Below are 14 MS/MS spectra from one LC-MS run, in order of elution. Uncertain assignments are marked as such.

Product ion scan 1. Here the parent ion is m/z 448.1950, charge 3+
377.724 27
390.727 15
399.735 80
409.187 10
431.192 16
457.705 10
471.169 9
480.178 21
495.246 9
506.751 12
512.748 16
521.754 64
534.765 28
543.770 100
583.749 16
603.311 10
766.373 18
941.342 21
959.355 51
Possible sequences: no reliable match

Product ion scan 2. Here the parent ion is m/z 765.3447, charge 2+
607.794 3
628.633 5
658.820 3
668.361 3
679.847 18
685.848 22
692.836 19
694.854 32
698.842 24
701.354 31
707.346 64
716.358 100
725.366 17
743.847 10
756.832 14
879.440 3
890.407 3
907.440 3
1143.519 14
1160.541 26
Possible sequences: no peptide assigned

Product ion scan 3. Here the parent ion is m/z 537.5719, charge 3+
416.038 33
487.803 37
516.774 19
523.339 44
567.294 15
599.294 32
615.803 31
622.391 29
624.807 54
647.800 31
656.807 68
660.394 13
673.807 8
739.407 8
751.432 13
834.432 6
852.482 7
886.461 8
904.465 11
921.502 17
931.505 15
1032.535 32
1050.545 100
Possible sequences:
- TVDM(+15.99)ES(+79.97)TEVFTKK (0.95)
Peak annotations:
- y10-98^2, 599.29
- y5, 622.39
- y11-98^2, 656.81
- y6, 751.43
- y7, 852.48
- y8-98, 921.50
- y9-98, 1050.55

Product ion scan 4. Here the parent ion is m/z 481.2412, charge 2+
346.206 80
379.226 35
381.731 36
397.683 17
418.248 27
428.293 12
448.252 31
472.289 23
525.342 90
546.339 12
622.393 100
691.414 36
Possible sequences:
- TAS(+79.97)PPALPK (0.99)
Peak annotations:
- y7-98^2, 346.21
- y8-98^2, 381.73
- y4, 428.29
- y5, 525.34
- y6, 622.39
- y7-98, 691.41

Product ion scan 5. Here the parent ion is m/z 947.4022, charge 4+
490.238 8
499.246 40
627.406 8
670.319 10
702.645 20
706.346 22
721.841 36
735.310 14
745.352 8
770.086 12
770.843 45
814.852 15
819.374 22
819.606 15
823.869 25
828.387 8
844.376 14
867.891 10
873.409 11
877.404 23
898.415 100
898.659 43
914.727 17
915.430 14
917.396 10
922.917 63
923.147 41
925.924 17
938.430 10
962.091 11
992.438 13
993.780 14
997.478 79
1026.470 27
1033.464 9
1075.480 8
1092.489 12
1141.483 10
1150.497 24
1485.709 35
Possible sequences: unknown

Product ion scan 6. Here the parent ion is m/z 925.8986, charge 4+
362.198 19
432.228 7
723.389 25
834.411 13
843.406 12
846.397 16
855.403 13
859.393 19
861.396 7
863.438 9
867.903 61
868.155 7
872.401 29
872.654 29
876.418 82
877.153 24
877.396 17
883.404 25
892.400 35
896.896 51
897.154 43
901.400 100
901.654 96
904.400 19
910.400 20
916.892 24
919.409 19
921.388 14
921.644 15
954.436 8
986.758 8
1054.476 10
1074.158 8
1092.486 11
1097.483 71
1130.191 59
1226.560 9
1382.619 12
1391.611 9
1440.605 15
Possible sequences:
- KSSFNVSDVARPEAAGS(+79.97)PPEEGGC(+57.02)TEGT(+79.97)PAKDHR (0.15)
- KSSFNVS(+79.97)DVARPEAAGSPPEEGGC(+57.02)TEGT(+79.97)PAKDHR (0.15)
- KS(+79.97)SFNVSDVARPEAAGSPPEEGGC(+57.02)TEGT(+79.97)PAKDHR (0.10)
- KSS(+79.97)FNVSDVARPEAAGSPPEEGGC(+57.02)TEGT(+79.97)PAKDHR (0.10)
- anything else (0.50)
Peak annotations (first sequence):
- y6^2, 362.20
- b4-18, 432.23
- y6, 723.39
- b17-98^2, 843.41
- y8-98, 863.44
- b17-18^2, 883.40
- b17^2, 892.40
- precursor-98^4, 901.40
- precursor-98^4 iso1, 901.65
- y7, 904.40
- y17-98^2, 910.40
- precursor-18^4, 921.39
- precursor-17^4, 921.64
- b28-98^2, 1440.61

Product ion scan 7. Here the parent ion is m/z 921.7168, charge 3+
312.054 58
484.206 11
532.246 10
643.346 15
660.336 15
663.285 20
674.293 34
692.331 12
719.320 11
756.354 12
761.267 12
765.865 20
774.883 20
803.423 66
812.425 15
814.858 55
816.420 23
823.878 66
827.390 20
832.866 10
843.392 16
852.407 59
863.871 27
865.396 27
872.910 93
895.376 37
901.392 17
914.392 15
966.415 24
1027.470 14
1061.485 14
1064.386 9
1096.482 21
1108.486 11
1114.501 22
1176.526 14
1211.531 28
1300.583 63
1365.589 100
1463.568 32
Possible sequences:
- WSAEASGKPSPSDPGSGTATMMNS(+79.97)SSR (0.40)
- WSAEASGKPSPSDPGSGTATMMNSS(+79.97)SR (0.35)
- WSAEASGKPSPSDPGSGTATMMNSSS(+79.97)R (0.15)
Peak annotations (first sequence):
- int. PSPSD, 484.21
- y5-98, 532.25
- y6-98, 663.29
- b15-17^2, 719.32
- y6, 761.27
- y17-98^2, 832.87
- y8-98, 895.38
- y9-98, 966.42
- y9, 1064.39
- y23-98^2, 1096.48
- y12-98, 1211.53
- b13, 1300.58
- y14-98, 1365.59
- y14, 1463.57

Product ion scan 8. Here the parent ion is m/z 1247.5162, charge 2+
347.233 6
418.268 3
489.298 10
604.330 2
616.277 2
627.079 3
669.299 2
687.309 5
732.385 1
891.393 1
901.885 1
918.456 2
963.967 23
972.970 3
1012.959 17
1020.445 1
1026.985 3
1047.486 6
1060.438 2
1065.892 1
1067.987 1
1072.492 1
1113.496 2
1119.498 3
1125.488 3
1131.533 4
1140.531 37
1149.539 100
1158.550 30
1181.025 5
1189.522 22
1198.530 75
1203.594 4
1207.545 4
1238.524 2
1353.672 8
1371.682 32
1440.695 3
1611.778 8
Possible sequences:
- TGSGS(+79.97)PFAGNS(+79.97)PAREGEQDAASLK (0.85)
- TGS(+79.97)GSPFAGNS(+79.97)PAREGEQDAASLK (0.10)
Peak annotations (first sequence):
- y3, 347.23
- y4, 418.27
- y5, 489.30
- y6, 604.33
- b7-98, 616.28
- b8-98, 687.31
- y7, 732.39
- y9, 918.46
- y19-98^2, 963.97
- y19^2, 1012.96
- y10, 1047.49
- b21-17^2, 1065.89
- y22-98^2, 1119.50
- b23-98^2, 1125.49
- precursor-98^2, 1198.53
- y11, 1203.59
- precursor-18^2, 1238.52
- y13-18, 1353.67
- y13, 1371.68
- y14-98, 1440.70
- y16-98, 1611.78

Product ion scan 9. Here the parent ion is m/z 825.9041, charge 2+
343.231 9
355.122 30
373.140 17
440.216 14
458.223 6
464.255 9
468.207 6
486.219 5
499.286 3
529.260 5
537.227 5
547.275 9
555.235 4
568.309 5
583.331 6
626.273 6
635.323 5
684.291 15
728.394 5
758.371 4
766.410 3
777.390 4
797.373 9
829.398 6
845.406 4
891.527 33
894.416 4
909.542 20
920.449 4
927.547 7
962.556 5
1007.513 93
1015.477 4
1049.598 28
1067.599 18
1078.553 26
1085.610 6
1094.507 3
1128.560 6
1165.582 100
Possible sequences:
- EENISAPLISSS(+79.97)PVK (0.75)
- EENISAPLISS(+79.97)SPVK (0.15)
- EENISAPLIS(+79.97)SSPVK (0.05)
Peak annotations (first sequence):
- y3, 343.23
- b3-18, 355.12
- b3, 373.14
- a4, 458.22
- b4-18, 468.21
- b4, 486.22
- y5-98, 499.29
- b5-18, 555.24
- b6-18, 626.27
- y6, 684.29
- y7, 797.37
- y9-98, 909.54
- y9, 1007.51
- y11-98, 1067.60
- y10, 1078.55
- y11, 1165.58

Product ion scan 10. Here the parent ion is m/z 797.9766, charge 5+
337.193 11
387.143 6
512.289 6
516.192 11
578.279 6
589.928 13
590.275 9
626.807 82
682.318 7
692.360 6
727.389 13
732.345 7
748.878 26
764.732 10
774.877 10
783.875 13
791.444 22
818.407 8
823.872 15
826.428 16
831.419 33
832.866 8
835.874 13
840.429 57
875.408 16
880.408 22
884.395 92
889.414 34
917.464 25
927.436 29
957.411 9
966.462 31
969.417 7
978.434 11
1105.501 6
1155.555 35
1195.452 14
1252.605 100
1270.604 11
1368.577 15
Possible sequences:
- NS(+79.97)PVTKT(+79.97)PPRDLPTIPGVTSPSSDEPPMEASQSHLR (0.65)
- NS(+79.97)PVT(+79.97)KTPPRDLPTIPGVTSPSSDEPPMEASQSHLR (0.10)
- NSPVT(+79.97)KT(+79.97)PPRDLPTIPGVTSPSSDEPPMEASQSHLR (0.05)
- NS(+79.97)PVTKTPPRDLPT(+79.97)IPGVTSPSSDEPPMEASQSHLR (0.05)
- anything else (0.15)
Peak annotations (first sequence):
- y4, 512.29
- int. PSSDE, 516.19
- y10^2, 578.28
- y16^3, 589.93
- y11^2, 626.81
- y12-18^2, 682.32
- y6, 727.39
- b14-98^2, 783.88
- b14-18^2, 823.87
- b14^2, 832.87
- y15^2, 835.87
- b15-98^2, 840.43
- y16-18^2, 875.41
- b15-18^2, 880.41
- y16^2, 884.40
- b15^2, 889.41
- b17-98^2, 917.46
- b17^2, 966.46
- y18-18^2, 969.42
- y18^2, 978.43
- y10, 1155.56
- y11, 1252.61

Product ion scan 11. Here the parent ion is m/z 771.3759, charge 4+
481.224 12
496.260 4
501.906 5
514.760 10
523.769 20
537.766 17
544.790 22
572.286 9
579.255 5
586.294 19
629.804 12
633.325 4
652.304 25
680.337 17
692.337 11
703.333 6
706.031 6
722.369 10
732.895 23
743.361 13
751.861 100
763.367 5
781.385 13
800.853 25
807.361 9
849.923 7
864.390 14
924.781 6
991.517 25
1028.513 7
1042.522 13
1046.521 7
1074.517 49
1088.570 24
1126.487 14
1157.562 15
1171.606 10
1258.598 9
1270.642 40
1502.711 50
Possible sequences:
- ASS(+79.97)PHQAGLGLSLTPSPESPPLPDVSAFSR (0.30)
- AS(+79.97)SPHQAGLGLSLTPSPESPPLPDVSAFSR (0.05)
- ASSPHQAGLGLSLTPSPES(+79.97)PPLPDVSAFSR (0.05)
- anything else (0.60)
Peak annotations (first sequence):
- y9^2, 496.26
- y10^2, 544.79
- y13-18^2, 692.34
- y7-18, 763.37
- y7, 781.39
- y9, 991.52
- y10, 1088.57
- b25^2, 1258.60

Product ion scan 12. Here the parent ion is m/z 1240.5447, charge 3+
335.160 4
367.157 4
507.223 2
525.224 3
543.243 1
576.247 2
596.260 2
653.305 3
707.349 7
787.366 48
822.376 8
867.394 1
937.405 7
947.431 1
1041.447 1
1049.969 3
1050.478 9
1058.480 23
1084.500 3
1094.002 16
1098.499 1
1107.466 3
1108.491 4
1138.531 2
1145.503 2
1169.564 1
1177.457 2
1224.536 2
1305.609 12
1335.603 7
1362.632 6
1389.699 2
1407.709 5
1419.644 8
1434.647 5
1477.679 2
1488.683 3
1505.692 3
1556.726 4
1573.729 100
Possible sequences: no reliable match

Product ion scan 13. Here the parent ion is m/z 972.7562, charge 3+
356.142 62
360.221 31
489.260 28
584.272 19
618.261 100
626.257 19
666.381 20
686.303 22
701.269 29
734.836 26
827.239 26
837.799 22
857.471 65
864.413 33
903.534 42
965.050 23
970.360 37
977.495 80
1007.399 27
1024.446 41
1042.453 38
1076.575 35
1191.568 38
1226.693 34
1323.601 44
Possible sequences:
- ES(+79.97)EKQQDSQPEEVMDVLEM(+15.99)VENVK (0.45)
- ESEKQQDS(+79.97)QPEEVMDVLEM(+15.99)VENVK (0.40)
Peak annotations (first sequence):
- int. PEE, 356.14
- y3, 360.22
- y4, 489.26
- b5-98, 584.27
- y7, 864.41
- y8, 977.50
- b9-98, 1042.45
- y9, 1076.58

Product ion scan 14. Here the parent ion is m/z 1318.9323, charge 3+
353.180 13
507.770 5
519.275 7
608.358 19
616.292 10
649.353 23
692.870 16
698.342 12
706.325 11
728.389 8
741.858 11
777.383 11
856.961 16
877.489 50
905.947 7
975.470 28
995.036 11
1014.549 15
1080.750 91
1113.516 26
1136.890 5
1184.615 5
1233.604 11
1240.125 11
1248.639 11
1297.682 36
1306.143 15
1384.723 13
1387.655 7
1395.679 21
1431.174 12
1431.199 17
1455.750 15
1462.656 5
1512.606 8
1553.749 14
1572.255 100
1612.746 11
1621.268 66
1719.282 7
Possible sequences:
- (-17.03)-QIQPS(+79.97)PPWSYDQSYQYLGSIASPSVHPATPIS(+79.97)PGR (0.80)
- (-17.03)-QIQPSPPWS(+79.97)YDQSYQYLGSIASPSVHPATPIS(+79.97)PGR (0.05)
- anything else (0.15)
Peak annotations (first sequence):
- b3, 353.18
- y10-98^2, 507.77
- y6-98, 608.36
- y13-98^2, 649.35
- y14-98^2, 692.87
- y13^2, 698.34
- y6, 706.33
- y15-98^2, 728.39
- y14^2, 741.86
- y15^2, 777.38
- y18-98^2, 856.96
- y9-98, 877.49
- y18^2, 905.95
- y9, 975.47
- y20-98^2, 995.04
- y10-98, 1014.55
- y13-98, 1297.68
- y14-98, 1384.72
- y13, 1395.68
- y15-98, 1455.75
- y15, 1553.75
- y29-98^2, 1572.26
- y29-17^2, 1612.75
- y29^2, 1621.27

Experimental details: In terms of species, the sample is from Homo sapiens. Sample details: strain: P31/FUJ; material: acute myeloid leukaemia cell line cells; health: acute myeloid leukaemia; extract: phosphopeptide enrichment (TiO2). Peptides were generated by digestion with trypsin. Mass spectrometer: Q Exactive.